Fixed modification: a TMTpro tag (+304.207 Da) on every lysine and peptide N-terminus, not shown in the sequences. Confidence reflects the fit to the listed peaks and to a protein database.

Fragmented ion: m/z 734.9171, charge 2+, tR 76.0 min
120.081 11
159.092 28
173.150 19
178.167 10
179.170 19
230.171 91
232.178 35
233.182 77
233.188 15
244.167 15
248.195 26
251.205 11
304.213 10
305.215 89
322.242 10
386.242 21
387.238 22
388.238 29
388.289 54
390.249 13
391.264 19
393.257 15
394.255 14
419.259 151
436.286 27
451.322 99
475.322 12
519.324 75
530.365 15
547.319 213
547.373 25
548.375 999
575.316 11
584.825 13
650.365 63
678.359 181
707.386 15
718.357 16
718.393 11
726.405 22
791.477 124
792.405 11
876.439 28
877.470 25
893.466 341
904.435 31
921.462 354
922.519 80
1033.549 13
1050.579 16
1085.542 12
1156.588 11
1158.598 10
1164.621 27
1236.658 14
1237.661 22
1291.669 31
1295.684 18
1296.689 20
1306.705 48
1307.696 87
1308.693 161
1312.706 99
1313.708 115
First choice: NQMGWPK
Confidence in the match: 0.95
Modifications: only the fixed ones
Molecular formula: C54[13C]14H107N13[15N]4O16S
Order not shown by the fragments: G4-W5
Assigned peaks:
- y1, 451.322
- y2, 548.375
- y4, 791.477
- y5, 922.519
- y6, 1050.579
- b1, 419.259
- b2, 547.319
- b3, 678.359
- b5, 921.462
- y2-H2O, 530.365
- y6-NH3, 1033.549
- b4-NH3, 718.357
- b5-NH3, 904.435
- a1, 391.264
- a2, 519.324
- a3, 650.365
- a5, 893.466
- p-NH3++, 726.405
- W immonium, 159.092
- tag ion, 305.215

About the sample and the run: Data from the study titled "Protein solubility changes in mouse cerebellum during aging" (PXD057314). Source organism: Mus musculus. Sample conditions: run type: fraction series; material: cerebellum; fraction: 20. Digestion of the proteins employed trypsin. Acquisition details: instrument Orbitrap Exploris 480, fragmentation HCD.